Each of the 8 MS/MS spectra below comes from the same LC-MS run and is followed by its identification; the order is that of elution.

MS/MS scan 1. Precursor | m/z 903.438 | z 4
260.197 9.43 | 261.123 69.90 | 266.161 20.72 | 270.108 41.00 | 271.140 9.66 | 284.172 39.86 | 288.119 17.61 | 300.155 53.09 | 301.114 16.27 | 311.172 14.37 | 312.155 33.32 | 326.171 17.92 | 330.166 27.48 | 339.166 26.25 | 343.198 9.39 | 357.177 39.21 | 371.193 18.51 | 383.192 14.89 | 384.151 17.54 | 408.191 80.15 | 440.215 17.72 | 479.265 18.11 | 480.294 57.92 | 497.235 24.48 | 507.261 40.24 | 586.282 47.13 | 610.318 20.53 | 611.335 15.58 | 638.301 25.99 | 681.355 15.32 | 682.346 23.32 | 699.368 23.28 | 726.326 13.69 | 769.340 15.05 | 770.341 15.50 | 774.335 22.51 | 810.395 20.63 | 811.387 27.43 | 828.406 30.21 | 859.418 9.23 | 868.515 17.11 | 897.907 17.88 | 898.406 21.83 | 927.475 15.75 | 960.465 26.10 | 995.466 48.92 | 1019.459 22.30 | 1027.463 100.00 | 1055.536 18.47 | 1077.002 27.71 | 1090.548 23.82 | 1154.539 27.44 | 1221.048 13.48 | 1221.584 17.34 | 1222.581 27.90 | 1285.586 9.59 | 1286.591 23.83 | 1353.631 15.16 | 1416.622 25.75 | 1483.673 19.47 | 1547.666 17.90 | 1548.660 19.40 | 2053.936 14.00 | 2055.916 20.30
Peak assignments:
284.172	y2
480.294	y4
611.335	y5
859.418	y7
960.465	y8
1154.539	y10
1285.586	y11
1416.622	y12
1547.666	y13
774.335	y13^2+
2053.936	y17
1027.463	y17^2+
1077.002	y18^2+
300.155	b3
371.193	b4
586.282	b6
699.368	b7
828.406	b8
927.475	b9
1055.536	b10
266.161	y2-H2O
1090.548	y10-CH4SO
1221.584	y11-CH4SO
1483.673	y13-CH4SO
995.466	y17-CH4SO^2+
681.355	b7-H2O
682.346	b7-NH3
810.395	b8-H2O
811.387	b8-NH3
343.198	a4
261.123	int PY
270.108	int DTA-H2O
288.119	int DTA
301.114	int DAN
312.155	int LDT-H2O
330.166	int LDT
339.166	int EVQ-H2O
357.177	int EVQ
408.191	int PYF
507.261	int VPYF
638.301	int PYFVM
769.340	int PYFVMM
770.341	int PYFVMM isotope
1222.581	y11-CH4SO isotope
1286.591	y11 isotope
1548.660	y13 isotope
What it could be:
1) AIDANTLEVQLDTAVPYFVMMMGHTTM(+15.99)MPVHK with an M+3 precursor (95%)
Calculated mass: 3606.7053 Da | Matched intensity: 81% | From protein: Oligopeptide transport system permease protein B (oppA, B6EH49)

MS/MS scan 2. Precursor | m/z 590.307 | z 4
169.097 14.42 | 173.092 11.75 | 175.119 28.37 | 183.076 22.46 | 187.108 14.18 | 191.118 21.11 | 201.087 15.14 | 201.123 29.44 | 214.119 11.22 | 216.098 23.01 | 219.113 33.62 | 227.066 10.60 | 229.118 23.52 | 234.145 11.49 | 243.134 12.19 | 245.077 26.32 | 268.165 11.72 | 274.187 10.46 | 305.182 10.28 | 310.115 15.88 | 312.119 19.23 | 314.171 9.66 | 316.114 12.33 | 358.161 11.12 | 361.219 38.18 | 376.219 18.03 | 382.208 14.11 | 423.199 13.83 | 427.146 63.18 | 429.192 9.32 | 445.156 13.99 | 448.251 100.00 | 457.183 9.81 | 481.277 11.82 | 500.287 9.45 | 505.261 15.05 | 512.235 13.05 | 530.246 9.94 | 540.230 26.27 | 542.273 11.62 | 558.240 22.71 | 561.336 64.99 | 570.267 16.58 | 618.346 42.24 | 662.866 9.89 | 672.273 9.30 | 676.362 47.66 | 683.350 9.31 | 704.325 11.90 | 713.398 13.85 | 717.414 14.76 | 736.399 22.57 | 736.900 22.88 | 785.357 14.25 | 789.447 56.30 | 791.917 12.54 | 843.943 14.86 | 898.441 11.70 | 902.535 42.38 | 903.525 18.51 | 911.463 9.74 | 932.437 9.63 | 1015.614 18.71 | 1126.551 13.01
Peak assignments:
175.119	y1
274.187	y2
361.219	y3
448.251	y4
561.336	y5
676.362	y6
789.447	y7
902.535	y8
1015.614	y9
662.866	y12^2+
736.399	y13^2+
843.943	y15^2+
201.087	b2
445.156	b4
558.240	b5
791.917	y14-NH3^2+
183.076	b2-H2O
312.119	b3-H2O
427.146	b4-H2O
540.230	b5-H2O
173.092	a2
530.246	a5
169.097	int SV-H2O
187.108	int SV
201.123	int LS
216.098	int SQ
227.066	int ED-H2O
229.118	int DL
245.077	int ED
310.115	int GDH
316.114	int AED
358.161	int EDL
423.199	int GDHL
457.183	int FGDH
736.900	y13^2+ isotope
What it could be:
1) EAEDLLSQFGDHLILDLSSVR with an M+1 precursor (99%)
Calculated mass: 2356.1911 Da | Matched intensity: 68% | From protein: Anti-sigma factor antagonist (VSAL_II0328, B6EQV4)

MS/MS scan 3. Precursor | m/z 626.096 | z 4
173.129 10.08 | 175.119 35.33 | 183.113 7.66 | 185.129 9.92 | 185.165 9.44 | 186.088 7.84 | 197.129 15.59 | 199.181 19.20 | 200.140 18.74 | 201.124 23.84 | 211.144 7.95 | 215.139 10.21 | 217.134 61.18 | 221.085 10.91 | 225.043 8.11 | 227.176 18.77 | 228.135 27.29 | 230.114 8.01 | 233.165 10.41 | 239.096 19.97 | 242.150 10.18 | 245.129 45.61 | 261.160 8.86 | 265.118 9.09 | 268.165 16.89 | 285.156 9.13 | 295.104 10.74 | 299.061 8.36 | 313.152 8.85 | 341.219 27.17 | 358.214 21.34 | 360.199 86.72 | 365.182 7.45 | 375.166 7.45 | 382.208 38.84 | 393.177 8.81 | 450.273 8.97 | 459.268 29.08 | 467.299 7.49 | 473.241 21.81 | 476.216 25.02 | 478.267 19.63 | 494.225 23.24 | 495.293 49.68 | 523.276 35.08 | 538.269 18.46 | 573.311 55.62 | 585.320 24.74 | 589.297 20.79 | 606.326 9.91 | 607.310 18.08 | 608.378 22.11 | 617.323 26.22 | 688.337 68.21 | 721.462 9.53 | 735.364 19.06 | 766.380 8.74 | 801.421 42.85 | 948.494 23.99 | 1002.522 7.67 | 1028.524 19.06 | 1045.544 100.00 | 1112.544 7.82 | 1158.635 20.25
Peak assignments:
175.119	y1
360.199	y3
459.268	y4
573.311	y5
688.337	y6
801.421	y7
948.494	y8
1045.544	y9
523.276	y9^2+
1158.635	y10
265.118	b2
393.177	b3
494.225	b4
607.310	b5
735.364	b6
1002.522	b9
1028.524	y9-NH3
375.166	b3-H2O
476.216	b4-H2O
589.297	b5-H2O
365.182	a3
186.088	int GQ
197.129	int TL-H2O
199.181	int LI-CO
200.140	int LN-CO
211.144	int IP
215.139	int TL
217.134	int PF-CO
227.176	int LI
228.135	int LN
230.114	int TQ
233.165	int FI-CO
242.150	int LQ
245.129	int PF
261.160	int FI
268.165	int PGL
285.156	int GLN
341.219	int LNL
358.214	int IPF
382.208	int PGLN
473.241	int PFID
495.293	int PGLNL
608.378	int PGLNLI
What it could be:
1) YTQTLQPGLNLIIPFIDNVGQR with an M+1 precursor (98%)
Calculated mass: 2499.3486 Da | Matched intensity: 81% | From protein: Protein QmcA (VSAL_II0280, B6EQQ6)

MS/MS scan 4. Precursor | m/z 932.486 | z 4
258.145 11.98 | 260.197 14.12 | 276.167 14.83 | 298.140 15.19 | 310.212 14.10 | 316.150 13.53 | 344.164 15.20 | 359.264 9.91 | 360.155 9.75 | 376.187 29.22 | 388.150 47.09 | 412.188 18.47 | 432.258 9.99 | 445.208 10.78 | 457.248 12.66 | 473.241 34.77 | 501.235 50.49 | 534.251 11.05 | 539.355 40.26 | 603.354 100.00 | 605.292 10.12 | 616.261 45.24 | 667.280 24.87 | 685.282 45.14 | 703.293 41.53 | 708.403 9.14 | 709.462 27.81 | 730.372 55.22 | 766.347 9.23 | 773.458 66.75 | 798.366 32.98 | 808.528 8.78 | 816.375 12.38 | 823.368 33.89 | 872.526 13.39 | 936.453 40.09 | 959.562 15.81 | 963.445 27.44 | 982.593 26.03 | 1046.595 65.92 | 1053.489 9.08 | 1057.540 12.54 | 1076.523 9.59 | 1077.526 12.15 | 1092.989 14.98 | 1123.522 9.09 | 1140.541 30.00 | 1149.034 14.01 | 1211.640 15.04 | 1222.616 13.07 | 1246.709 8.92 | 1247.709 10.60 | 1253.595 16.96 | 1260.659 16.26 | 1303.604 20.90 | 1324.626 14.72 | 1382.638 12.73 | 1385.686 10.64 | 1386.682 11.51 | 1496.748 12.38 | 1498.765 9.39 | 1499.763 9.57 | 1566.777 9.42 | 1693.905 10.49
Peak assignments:
534.251	y5
730.372	y7
1222.616	y12
1385.686	y13
1498.765	y14
1211.640	y23^2+
667.280	b6
766.347	b7
823.368	b8
412.188	b8^2+
936.453	b9
1140.541	b11
1303.604	b12
258.145	y2-NH3
1077.526	y10-NH3
1123.522	b11-NH3
1382.638	b13-H2O
310.212	int PVL
1386.682	y13 isotope
1499.763	y14 isotope
What it could be:
1) HSNDVNVGLFGYPVLMAADILLYGAHQVPVGSDQK with an M+2 precursor (90%)
Calculated mass: 3723.8719 Da | Matched intensity: 26% | From protein: Tryptophan--tRNA ligase (trpS, B6EM49)

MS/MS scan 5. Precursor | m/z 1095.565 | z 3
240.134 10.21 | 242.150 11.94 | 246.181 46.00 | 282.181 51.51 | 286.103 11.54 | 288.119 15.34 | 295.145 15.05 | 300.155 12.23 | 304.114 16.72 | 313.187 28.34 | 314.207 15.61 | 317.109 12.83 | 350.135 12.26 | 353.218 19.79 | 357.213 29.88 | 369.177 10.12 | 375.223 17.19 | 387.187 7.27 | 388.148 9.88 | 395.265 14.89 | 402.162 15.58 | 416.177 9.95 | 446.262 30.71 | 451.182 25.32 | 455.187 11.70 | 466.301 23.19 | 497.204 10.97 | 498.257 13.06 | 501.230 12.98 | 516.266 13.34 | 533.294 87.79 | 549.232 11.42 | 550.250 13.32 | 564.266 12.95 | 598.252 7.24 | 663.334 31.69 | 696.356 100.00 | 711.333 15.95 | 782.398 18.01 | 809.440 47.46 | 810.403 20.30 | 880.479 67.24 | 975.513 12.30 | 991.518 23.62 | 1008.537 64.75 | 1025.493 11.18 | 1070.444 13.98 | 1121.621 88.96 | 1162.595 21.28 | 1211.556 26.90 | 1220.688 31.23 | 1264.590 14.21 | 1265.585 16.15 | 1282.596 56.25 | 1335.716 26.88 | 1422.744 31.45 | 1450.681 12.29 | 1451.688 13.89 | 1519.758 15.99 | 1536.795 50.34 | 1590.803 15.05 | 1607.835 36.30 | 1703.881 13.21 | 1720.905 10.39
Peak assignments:
246.181	y2
375.223	y3
446.262	y4
533.294	y5
696.356	y6
809.440	y7
880.479	y8
1008.537	y9
1121.621	y10
1220.688	y11
1335.716	y12
1422.744	y13
1536.795	y14
1607.835	y15
1720.905	y16
314.207	b3
516.266	b5
663.334	b6
810.403	b7
1025.493	b9
1211.556	b11
1282.596	b12
1450.681	b14
357.213	y3-H2O
991.518	y9-NH3
1519.758	y14-NH3
1590.803	y15-NH3
1703.881	y16-NH3
498.257	b5-H2O
1264.590	b12-H2O
240.134	int APA
242.150	int LQ
282.181	int PAL
286.103	int TSD-H2O
288.119	int SAE
295.145	int FF
300.155	int AEV
304.114	int TSD
313.187	int LQA
317.109	int NSD
350.135	int SDF
353.218	int APAL
387.187	int SAEV
388.148	int ANSD
395.265	int PALL
402.162	int SQAD
416.177	int NSDV
451.182	int TSDF
466.301	int PALLA
497.204	int SDFF
1265.585	b12-H2O isotope
1451.688	b14 isotope
What it could be:
1) VITSDFFSQADAPALLANSDVLQAIYSAEVK with an M+1 precursor (99%)
Calculated mass: 3282.6660 Da | Matched intensity: 90% | From protein: Periplasmic chaperone PpiD (VSAL_I0823, B6EHK8)

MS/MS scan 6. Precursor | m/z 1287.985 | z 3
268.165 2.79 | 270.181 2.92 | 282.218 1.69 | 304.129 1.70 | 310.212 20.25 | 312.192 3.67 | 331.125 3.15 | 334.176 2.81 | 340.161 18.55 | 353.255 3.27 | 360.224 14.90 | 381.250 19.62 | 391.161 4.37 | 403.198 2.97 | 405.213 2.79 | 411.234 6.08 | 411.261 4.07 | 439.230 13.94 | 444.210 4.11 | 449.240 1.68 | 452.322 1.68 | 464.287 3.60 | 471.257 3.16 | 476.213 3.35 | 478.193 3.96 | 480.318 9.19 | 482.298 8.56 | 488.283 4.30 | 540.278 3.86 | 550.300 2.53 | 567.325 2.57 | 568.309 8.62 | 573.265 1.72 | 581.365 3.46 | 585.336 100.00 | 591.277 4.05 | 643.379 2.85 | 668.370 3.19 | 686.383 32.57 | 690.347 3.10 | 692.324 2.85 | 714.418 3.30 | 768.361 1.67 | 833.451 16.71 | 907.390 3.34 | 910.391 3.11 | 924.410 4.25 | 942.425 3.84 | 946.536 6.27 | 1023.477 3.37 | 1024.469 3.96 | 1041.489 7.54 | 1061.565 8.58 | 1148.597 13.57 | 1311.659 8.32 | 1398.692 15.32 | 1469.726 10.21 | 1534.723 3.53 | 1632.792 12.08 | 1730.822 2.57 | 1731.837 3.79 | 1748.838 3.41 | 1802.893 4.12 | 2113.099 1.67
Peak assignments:
360.224	y3
488.283	y4
585.336	y5
686.383	y6
833.451	y7
946.536	y8
1061.565	y9
1148.597	y10
1311.659	y11
1398.692	y12
1469.726	y13
1632.792	y14
1802.893	y16
444.210	b4
591.277	b5
692.324	b6
942.425	b8
1041.489	b9
1748.838	b16
471.257	y4-NH3
568.309	y5-NH3
668.370	y6-H2O
573.265	b5-H2O
924.410	b8-H2O
1023.477	b9-H2O
1024.469	b9-NH3
1730.822	b16-H2O
270.181	int VAV
310.212	int PIV
312.192	int ITP
331.125	int SNE
334.176	int AVY
340.161	int PQN
381.250	int PIVA
391.161	int NEF
405.213	int AVYA
411.261	int TPIV
439.230	int PQNV
449.240	int TYAI
478.193	int SNEF
480.318	int PIVAV
643.379	int PIVAVY
1731.837	b16-H2O isotope
What it could be:
1) ISNEFTSYVGTTYAITPIVAVYASYSDIFTPQNVK with an M+2 precursor (99%)
Calculated mass: 3858.9244 Da | Matched intensity: 86% | From protein: TonB-dependent iron-siderophore receptor (VSAL_I0137, B6EP95)

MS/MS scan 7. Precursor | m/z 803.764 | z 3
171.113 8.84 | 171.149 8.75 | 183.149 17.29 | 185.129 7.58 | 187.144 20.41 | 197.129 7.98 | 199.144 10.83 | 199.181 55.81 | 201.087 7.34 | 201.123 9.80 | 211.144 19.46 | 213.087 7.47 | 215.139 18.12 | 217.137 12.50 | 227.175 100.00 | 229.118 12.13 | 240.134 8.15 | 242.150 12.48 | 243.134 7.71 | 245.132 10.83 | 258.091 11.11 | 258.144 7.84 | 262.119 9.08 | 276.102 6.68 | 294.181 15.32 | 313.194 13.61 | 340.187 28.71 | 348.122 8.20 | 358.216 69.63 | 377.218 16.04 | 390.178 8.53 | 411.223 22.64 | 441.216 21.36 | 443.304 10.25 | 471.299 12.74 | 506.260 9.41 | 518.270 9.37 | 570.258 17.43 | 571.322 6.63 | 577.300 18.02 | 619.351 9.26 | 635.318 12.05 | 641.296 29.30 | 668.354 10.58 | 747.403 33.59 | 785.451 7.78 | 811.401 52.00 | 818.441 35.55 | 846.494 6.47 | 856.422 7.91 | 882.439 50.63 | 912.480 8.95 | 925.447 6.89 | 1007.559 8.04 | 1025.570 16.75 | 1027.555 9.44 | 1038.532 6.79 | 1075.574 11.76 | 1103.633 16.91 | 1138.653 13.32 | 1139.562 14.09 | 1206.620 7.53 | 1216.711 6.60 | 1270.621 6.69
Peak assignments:
294.181	y2
441.216	y3
570.258	y4
641.296	y5
811.401	y7
882.439	y8
1270.621	y12
227.175	b2
358.216	b3
471.299	b4
1025.570	b10
1138.653	b11
377.218	y3-CH4SO
506.260	y4-CH4SO
577.300	y5-CH4SO
747.403	y7-CH4SO
818.441	y8-CH4SO
1075.574	y11-CH4SO
1206.620	y12-CH4SO
1007.559	b10-H2O
199.181	a2
443.304	a4
171.113	int GL
183.149	int LP-CO
185.129	int IA
201.087	int EA
201.123	int SI
211.144	int LP
215.139	int LE-CO
217.137	int IM-CO
240.134	int SGL-H2O
242.150	int IAG
243.134	int LE
245.132	int IM
258.091	int MGS-H2O
258.144	int SGL
276.102	int MGS
340.187	int PLE
348.122	int AEM(+15.99)
411.223	int PLEA
What it could be:
1) IIMLPLEASGLMGSIAGIAEM(+15.99)FK with an M+1 precursor (99%)
Calculated mass: 2407.2565 Da | Matched intensity: 78% | From protein: Protein QmcA (VSAL_II0280, B6EQQ6)

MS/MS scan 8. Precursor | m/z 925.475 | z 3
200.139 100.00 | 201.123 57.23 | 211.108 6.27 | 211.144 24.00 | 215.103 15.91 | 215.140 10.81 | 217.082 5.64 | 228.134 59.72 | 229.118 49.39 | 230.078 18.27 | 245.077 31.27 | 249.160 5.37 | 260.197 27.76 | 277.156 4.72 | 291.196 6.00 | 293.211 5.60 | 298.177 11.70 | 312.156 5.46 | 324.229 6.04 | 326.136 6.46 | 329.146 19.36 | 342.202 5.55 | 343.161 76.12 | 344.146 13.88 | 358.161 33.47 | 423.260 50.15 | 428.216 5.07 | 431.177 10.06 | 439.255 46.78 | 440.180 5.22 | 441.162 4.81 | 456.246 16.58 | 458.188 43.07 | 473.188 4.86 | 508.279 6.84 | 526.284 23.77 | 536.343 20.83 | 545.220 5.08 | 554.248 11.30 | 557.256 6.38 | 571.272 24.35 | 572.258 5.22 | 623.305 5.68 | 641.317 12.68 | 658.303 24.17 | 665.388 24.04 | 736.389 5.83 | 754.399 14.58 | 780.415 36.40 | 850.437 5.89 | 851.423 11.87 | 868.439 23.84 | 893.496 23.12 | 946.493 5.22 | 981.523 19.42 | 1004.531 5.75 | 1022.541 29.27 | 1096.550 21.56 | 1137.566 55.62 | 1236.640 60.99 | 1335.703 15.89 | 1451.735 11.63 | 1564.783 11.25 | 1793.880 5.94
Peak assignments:
260.197	y2
423.260	y3
536.343	y4
665.388	y5
780.415	y6
893.496	y7
1022.541	y8
1137.566	y9
1236.640	y10
1335.703	y11
1564.783	y13
228.134	b2
343.161	b3
456.246	b4
571.272	b5
658.303	b6
868.439	b8
981.523	b9
1096.550	b10
1004.531	y8-H2O
211.108	b2-NH3
326.136	b3-NH3
554.248	b5-NH3
850.437	b8-H2O
851.423	b8-NH3
200.139	a2
201.123	int ID-CO
211.144	int PL
215.103	int DV
217.082	int DE-CO
229.118	int ID
230.078	int ND
245.077	int DE
249.160	int LY-CO
277.156	int LY
298.177	int SPL
324.229	int PLI
329.146	int NDV
342.202	int IDL
344.146	int DLD
358.161	int DEL
428.216	int NDVV
431.177	int DLDS
439.255	int PLID
458.188	int DIND
473.188	int DELD
What it could be:
1) NIDLDSPLIDINDVVDELDELYLK with an M+1 precursor (98%)
Calculated mass: 2772.3957 Da | Matched intensity: 89% | From protein: L-2,4-diaminobutyrate decarboxylase (VSAL_I0134, B6EP92)

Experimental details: In terms of species, the sample is from Aliivibrio salmonicida LFI1238. Sample conditions: strain: LFI1238; medium: minimal medium with 1% beta-chitin as sole carbon source; time: mid-exponential phase. The peptides result from digestion with trypsin. Tandem mass spectra were obtained on Q Exactive by means of HCD fragmentation.